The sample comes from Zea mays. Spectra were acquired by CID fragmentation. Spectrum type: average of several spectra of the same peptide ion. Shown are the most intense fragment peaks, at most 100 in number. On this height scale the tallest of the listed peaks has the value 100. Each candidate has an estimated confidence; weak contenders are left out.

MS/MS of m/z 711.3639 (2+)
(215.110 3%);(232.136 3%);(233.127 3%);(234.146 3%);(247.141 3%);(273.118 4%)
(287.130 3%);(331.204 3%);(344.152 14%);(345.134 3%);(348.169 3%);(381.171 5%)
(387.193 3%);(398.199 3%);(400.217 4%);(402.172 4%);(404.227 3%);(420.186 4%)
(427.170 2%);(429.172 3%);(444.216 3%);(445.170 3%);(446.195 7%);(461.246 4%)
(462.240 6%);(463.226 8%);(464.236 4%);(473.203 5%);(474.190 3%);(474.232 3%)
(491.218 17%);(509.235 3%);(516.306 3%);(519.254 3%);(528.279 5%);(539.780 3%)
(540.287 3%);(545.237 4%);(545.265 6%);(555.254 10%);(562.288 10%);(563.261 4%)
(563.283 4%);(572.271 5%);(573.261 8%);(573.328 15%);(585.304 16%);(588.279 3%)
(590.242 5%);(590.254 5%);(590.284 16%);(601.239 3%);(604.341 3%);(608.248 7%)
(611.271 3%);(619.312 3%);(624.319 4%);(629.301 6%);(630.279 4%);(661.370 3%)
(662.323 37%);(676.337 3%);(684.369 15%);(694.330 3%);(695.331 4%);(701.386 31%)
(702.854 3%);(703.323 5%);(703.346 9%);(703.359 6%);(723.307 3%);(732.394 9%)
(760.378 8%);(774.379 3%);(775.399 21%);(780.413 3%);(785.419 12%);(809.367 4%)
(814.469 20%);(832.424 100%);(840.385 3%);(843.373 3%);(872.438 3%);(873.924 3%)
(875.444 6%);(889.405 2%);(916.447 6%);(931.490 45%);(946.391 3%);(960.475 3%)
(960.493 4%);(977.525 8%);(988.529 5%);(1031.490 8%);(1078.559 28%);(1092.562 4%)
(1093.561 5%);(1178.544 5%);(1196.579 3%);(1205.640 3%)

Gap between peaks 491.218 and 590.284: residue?
Gap of 99.066 observed, consistent with residue mass 99.068 for valine (V).

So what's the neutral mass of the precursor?
1420.713 Da, calculated as (m/z − 1.00728) × 2.

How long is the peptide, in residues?
14 amino acid residues.

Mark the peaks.
  215.110 y2-NH3
  232.136 y2
  247.141 internal FV
  273.118 internal SGQ
  331.204 y3
  344.152 b4
  420.186 internal SGQF
  462.240 y4
  463.226 a5
  464.236 a5 13C
  473.203 b5-H2O
  474.190 b5-NH3
  491.218 b5
  539.780 y10²⁺
  540.287 y10²⁺ 13C
  562.288 a6
  563.283 a6 13C
  572.271 b6-H2O
  573.261 b6-NH3
  590.284 b6
  629.301 b7-H2O
  630.279 b7-NH3
  662.323 y6
  702.854 precursor-NH3²⁺
  732.394 a8
  760.378 b8
  775.399 y7
  832.424 y8
  931.490 y9
  960.475 b10
  1078.559 y10

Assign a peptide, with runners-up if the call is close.
- ASGQFVGLAEMVGR, 99%

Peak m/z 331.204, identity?
The peak at m/z 331.204 is the ion y3, which here means the last 3 residues (VGR), charge 1+.

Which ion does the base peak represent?
The peak at m/z 832.424 is the ion y8, which here means the last 8 residues (GLAEMVGR), charge 1+.